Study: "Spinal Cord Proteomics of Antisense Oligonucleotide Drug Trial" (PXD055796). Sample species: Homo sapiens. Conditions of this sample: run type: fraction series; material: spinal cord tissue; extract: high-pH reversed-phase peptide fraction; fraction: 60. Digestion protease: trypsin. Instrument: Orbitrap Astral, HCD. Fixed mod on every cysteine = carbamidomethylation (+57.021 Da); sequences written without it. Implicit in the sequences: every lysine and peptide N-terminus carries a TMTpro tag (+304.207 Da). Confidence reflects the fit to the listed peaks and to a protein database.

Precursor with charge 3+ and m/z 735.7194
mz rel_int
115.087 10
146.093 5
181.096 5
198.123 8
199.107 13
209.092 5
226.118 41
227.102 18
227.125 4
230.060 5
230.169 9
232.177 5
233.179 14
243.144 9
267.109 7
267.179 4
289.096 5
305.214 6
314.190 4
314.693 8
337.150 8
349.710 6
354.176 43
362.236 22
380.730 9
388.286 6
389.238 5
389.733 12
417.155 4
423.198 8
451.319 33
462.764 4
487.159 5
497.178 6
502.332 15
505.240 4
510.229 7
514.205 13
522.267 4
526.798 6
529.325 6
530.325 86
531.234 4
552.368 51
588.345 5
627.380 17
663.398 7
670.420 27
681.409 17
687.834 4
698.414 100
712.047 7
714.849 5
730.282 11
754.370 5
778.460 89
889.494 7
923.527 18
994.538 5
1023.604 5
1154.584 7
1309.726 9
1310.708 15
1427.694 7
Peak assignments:
mz,ion
198.123,internal PQ-28
199.107,internal EP-28
209.092,internal EP-18
226.118,internal PQ
227.102,internal EP
289.096,internal QC
305.214,cleaved tag
354.176,internal PQQ
362.236,b1
380.730,y4-18^2
389.733,y4^2
417.155,internal QQC
451.319,y1
502.332,a3
514.205,internal PQQC
522.267,internal PAPQQ
530.325,b3
552.368,y2
627.380,b4
663.398,y3-18
670.420,a5
681.409,y3
698.414,b5
730.282,internal PQQCSE
754.370,y10^2
778.460,y4
889.494,y5-18
923.527,b7
994.538,y6
1427.694,b11
Best candidate: GPAPAPQQCSEPETK (99%)
Modifications: only the fixed ones
Elemental formula: C82[13C]14H155N21[15N]4O31S
Monoisotopic mass: 2204.1393 Da
Error: -1.3 ppm
Intensity explained: 76%
Protein match: Rab-like protein 6 (RABL6, Q3YEC7)
Location: 483-497
Observed mass: 2204.136 Da